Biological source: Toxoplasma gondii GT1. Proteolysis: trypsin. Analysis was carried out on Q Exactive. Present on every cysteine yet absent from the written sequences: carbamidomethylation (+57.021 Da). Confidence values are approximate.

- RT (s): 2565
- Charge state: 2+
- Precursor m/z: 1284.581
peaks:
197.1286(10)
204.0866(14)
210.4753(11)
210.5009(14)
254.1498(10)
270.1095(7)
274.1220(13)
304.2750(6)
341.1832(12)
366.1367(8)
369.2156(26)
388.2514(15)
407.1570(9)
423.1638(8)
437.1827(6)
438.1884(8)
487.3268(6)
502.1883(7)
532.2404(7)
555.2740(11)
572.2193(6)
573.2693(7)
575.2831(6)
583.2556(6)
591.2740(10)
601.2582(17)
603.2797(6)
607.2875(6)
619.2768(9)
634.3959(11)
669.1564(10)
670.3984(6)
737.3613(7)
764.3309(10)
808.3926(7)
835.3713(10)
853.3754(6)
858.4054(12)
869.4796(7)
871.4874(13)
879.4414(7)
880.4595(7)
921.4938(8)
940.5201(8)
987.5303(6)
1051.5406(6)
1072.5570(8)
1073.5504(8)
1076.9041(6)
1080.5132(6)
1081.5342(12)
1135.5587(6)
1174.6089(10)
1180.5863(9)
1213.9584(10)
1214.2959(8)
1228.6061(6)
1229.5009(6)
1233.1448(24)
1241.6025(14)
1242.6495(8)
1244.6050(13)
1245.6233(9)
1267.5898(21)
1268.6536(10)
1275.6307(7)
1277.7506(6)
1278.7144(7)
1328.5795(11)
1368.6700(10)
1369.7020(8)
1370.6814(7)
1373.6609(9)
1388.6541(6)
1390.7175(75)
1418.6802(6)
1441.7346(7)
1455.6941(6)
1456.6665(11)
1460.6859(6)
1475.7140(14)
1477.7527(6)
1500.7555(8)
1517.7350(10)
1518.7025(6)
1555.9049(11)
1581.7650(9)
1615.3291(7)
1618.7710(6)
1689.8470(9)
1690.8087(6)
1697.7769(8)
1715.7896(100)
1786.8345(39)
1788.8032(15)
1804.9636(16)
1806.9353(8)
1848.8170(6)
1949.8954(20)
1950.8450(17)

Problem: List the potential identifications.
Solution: SYDGPVYAPTGSEYCSAEFVGALK, 0.99

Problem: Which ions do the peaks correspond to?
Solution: int(GPV) 254.15, int(DGP) 270.11, b3 366.14, y4 388.25, y5 487.33, b5-H2O 502.19, b6-H2O 601.26, b6 619.28, y6 634.40, b7-H2O 764.33, b8-H2O 835.37, b8 853.38, y16^2 858.41, y9 921.49, y10 1081.53, y11 1244.61, y12 1373.66, y13 1460.69, y15 1618.77, y16-H2O 1697.78, y16 1715.79, y17 1786.83, y18 1949.90

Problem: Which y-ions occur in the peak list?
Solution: y4, y5, y6, y9, y10, y11, y12, y13, y15, y16, y17 and y18.

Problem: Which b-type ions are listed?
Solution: b3, b6 and b8.

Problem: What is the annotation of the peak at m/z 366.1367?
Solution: The signal at m/z 366.1367 is annotated b3: the first 3 residues (SYD), charge 1+.